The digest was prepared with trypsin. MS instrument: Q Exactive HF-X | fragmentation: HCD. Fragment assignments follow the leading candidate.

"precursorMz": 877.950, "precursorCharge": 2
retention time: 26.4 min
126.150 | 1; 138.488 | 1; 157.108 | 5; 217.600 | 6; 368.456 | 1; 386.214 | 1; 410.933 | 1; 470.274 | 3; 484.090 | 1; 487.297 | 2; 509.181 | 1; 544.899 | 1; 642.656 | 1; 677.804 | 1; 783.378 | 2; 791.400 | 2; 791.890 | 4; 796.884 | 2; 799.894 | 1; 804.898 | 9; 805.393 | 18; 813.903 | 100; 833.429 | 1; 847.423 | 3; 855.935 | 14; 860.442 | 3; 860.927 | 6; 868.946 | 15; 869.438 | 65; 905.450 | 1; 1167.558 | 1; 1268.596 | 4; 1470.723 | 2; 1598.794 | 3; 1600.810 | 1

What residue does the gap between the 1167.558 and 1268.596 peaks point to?
Delta = 101.038; match: threonine (T) (residue mass 101.048).

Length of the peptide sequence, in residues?
Its length is 15 residues.

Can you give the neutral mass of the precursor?
1753.885 Da, i.e. (m/z − 1.00728) × 2.

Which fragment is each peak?
* 869.438 = prec-NH3++
* 805.393 = b14++ iso1
* 868.946 = prec-H2O++
* 804.898 = b14++
* 1268.596 = b11+
* 1598.794 = y14+
* 470.274 = y4-NH3+
* 791.400 = y7-NH3+
* 487.297 = y4+
* 1470.723 = y13+
* 799.894 = y14++
* 905.450 = y8-NH3+
* 1167.558 = b10+
* 386.214 = b3+
* 833.429 = b7+

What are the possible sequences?
- RQTNGYLNGYTPSRK: 99%

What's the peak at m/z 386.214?
Ion: b3+. m/z: 386.214. Corresponds to the first 3 residues (RQT), charge 1+.

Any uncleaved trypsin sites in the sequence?
2; cleavage was missed after R1 and R14.

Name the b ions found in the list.
b3, b7, b10, b11 and b14.

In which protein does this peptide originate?
Uridine-cytidine kinase 2 (Uck2, Q99PM9), residues 236 to 250.